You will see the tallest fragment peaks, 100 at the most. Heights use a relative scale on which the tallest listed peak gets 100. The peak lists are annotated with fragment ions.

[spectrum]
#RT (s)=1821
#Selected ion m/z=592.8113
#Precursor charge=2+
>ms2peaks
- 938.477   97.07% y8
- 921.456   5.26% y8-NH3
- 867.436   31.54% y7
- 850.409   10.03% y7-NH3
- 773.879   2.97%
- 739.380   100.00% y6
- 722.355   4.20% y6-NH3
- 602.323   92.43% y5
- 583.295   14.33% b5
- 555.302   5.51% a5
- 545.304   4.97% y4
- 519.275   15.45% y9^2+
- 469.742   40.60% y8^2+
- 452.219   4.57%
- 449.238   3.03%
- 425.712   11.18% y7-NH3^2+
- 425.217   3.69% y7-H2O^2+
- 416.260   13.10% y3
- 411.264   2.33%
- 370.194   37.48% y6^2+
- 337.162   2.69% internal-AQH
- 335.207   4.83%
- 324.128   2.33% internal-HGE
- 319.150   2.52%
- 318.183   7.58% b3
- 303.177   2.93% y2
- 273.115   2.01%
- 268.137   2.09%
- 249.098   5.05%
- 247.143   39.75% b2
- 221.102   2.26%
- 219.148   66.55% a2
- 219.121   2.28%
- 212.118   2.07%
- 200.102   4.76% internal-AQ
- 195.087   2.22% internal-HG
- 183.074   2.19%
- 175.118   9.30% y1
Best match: FVAQHGELQR
Conf.: confident
Other candidates: nothing close
Mods: none | Monoisotopic mass: 1183.6098 Da | Precursor error: -1.5 ppm | Intensity explained: 94% | Cleavages seen: 9 of 9 | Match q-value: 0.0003 | Neutral mass: 1183.608 Da

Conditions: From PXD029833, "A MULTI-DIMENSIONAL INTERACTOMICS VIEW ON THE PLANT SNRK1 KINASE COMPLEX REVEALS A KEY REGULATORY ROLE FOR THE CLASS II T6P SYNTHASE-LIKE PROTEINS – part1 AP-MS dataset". Sampled organism(s): Arabidopsis thaliana. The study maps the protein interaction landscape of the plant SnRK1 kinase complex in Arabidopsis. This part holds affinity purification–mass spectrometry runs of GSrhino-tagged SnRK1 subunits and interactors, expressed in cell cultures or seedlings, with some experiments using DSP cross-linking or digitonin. The peptides result from digestion with trypsin.